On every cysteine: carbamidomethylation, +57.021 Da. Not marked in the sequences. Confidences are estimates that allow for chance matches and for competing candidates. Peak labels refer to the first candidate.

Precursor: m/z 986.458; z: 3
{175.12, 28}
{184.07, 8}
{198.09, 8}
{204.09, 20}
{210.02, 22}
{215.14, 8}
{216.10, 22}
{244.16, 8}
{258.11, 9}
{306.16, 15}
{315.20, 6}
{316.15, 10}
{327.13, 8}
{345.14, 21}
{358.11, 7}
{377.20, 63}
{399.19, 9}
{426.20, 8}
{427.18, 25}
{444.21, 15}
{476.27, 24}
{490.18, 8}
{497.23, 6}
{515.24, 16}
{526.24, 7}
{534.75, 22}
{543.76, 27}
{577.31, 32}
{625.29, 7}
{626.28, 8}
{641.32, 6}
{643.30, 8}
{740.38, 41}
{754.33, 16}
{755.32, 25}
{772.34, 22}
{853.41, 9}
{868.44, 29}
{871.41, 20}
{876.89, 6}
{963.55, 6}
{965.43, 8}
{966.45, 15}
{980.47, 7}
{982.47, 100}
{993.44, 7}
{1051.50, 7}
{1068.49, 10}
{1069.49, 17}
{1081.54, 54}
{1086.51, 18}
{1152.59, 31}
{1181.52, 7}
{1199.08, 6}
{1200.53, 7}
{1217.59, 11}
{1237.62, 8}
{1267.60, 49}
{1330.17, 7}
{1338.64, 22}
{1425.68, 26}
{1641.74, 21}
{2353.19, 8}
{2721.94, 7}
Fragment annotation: y8 at 982.47; y3 at 377.20; y9 at 1081.54; y11 at 1267.60; y6 at 740.38; y5 at 577.31; y10 at 1152.59; y7 at 868.44; y1 at 175.12; y13 at 1425.68; b4-NH3 at 427.18; b7-NH3 at 755.32; y4 at 476.27; y12 at 1338.64; b2 at 216.10; b7 at 772.34; b3 at 345.14; y15 at 1641.74; b8 at 871.41; b10 at 1086.51; b10-NH3 at 1069.49; b7-H2O at 754.33; b5 at 515.24; y2 at 306.16; b4 at 444.21; b10-H2O at 1068.49; SEV internal at 316.15; QE internal at 258.11; b8-H2O at 853.41; b6 at 643.30; y8-NH3 at 965.43; b3-H2O at 327.13; b6-NH3 at 626.28; b2-H2O at 198.09; b4-H2O at 426.20; b11-NH3 at 1200.53; precursor-H2O^3 at 980.47; b6-H2O at 625.29; b5-H2O at 497.23
Peptide call: QSEVAQEVNTMVSESADAVNQYTVAMR
Confidence in the match: confident
PTMs: none
Chemical formula: C121H197N35O47S2
Theoretical neutral mass: 2956.3543 Da
Share of listed intensity explained: 77%
Bonds covered: 22 of 26
Protein match: Apolipoprotein A-IV (APOA4, B5XCQ3)
Location: 56-82
Organism: Salmo salar
Observed mass: 2956.352 Da

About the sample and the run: Organism(s): Salmo salar. Conditions of this sample: material: blood plasma. enzyme=trypsin. Acquisition was done on Q Exactive.